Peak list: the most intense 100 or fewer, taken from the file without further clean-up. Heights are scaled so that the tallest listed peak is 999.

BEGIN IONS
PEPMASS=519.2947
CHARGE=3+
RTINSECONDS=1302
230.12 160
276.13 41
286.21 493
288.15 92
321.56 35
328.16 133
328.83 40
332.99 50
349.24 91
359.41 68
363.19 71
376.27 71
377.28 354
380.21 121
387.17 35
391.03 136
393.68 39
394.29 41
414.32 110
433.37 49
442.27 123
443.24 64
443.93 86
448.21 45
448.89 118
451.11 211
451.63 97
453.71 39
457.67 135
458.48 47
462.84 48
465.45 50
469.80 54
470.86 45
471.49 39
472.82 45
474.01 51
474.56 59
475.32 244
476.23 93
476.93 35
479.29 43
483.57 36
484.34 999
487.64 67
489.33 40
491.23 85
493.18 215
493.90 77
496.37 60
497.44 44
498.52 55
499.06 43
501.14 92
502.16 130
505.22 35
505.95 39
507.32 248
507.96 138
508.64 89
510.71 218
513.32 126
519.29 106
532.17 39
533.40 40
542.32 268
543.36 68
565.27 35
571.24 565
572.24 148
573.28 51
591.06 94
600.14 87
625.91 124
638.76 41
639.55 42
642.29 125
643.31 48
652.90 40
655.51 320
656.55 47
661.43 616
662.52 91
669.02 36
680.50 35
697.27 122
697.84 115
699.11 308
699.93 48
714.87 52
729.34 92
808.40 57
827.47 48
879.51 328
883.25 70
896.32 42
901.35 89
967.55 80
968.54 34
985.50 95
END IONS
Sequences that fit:
  (+229.16)-AGIAIN(+0.98)GSAPADIR (98%)
Mods: a TMT 6/10/11-plex tag on the N-terminus and deamidation on N6
Molecular formula: C64[13C]4H115N18[15N]O22
Monoisotopic mass: 1554.8569 Da
Precursor error: +3.5 ppm
Source protein: Cyclopropane-fatty-acyl-phospholipid synthase (cfa, P0A9H7)
Order not fixed by the main ion series: A1-G2, I3-A4, P10-D12, I13-R14
Peak labels: 286.21 y5(2+), 288.15 y2, 393.68 y8(2+), 414.32 b7(2+), 448.89 b8-H2O(2+), 451.11 y9(2+), 457.67 b8(2+), 484.34 b9-H2O(2+), 493.18 b9(2+), 507.96 y10(2+), 513.32 p-H2O(3+), 542.32 b4, 571.24 y5, 572.24 y5 isotope, 600.14 y12(2+), 625.91 b12-H2O(2+), 642.29 y6, 643.31 y6 isotope, 655.51 b5, 656.55 b5 isotope, 729.34 y7, 827.47 b7, 901.35 y9, 967.55 b9-H2O, 968.54 b9-H2O isotope, 985.50 b9

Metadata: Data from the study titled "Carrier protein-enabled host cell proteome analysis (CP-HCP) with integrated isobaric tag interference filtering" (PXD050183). This one is from Escherichia coli. Protease used: trypsin. For these measurements the instrument was Orbitrap Fusion and fragmentation was done by CID. Fragments were measured at unit resolution, so match them within 0.5 m/z.